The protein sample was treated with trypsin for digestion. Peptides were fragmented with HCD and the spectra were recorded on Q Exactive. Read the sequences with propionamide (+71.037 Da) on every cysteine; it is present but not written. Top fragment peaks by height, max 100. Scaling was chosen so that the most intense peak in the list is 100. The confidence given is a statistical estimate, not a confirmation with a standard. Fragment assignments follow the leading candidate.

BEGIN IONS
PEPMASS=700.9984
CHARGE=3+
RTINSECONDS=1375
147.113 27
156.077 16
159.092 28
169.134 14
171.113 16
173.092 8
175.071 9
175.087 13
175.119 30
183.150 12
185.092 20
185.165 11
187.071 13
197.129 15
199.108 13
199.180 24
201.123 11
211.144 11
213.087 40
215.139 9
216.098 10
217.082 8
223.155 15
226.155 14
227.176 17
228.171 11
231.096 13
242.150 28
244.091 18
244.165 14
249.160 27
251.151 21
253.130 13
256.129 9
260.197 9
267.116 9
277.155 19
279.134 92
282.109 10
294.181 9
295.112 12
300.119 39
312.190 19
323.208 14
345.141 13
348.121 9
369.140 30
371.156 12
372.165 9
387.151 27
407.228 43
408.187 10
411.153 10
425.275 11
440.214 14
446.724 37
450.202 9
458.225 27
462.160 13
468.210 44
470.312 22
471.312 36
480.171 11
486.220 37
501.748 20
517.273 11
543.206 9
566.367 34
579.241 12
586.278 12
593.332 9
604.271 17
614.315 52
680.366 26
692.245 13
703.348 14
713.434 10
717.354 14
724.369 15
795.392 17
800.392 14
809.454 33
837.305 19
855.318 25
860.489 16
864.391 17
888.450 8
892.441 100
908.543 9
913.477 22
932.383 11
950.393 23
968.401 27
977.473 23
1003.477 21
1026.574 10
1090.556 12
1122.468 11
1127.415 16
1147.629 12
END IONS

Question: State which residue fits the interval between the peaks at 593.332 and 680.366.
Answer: The observed gap, 87.034, agrees with the residue mass of serine (S), 87.032.

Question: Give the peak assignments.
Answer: 216.098 = a3+, 244.091 = b3+, 279.134 = y2+, 282.109 = int. PDS-H2O, 300.119 = int. PDS, 345.141 = b4+, 348.121 = int. SEM, 387.151 = int. PDSS, 407.228 = y3+, 446.724 = y8++, 486.220 = int. PDSSV, 501.748 = y9-H2O++, 543.206 = b6-H2O+, 593.332 = y5+, 614.315 = int. PDSSVK, 680.366 = y6+, 795.392 = y7+, 837.305 = b8-H2O+, 855.318 = b8+, 892.441 = y8+, 950.393 = b9-H2O+, 968.401 = b9+, 1003.477 = y9-NH3+

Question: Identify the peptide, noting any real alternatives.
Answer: {"GGETSEMYLIQPDSSVKPY": "very strong, 99%"}

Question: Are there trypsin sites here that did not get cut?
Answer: Zero.

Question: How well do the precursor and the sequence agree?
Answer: Against the calculated m/z of 700.9980, the error is +0.6 ppm.

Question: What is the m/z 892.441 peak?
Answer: You are looking at y8+ at m/z 892.441, which corresponds to the last 8 residues (PDSSVKPY), charge 1+.

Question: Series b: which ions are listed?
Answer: b3, b4, b8 and b9.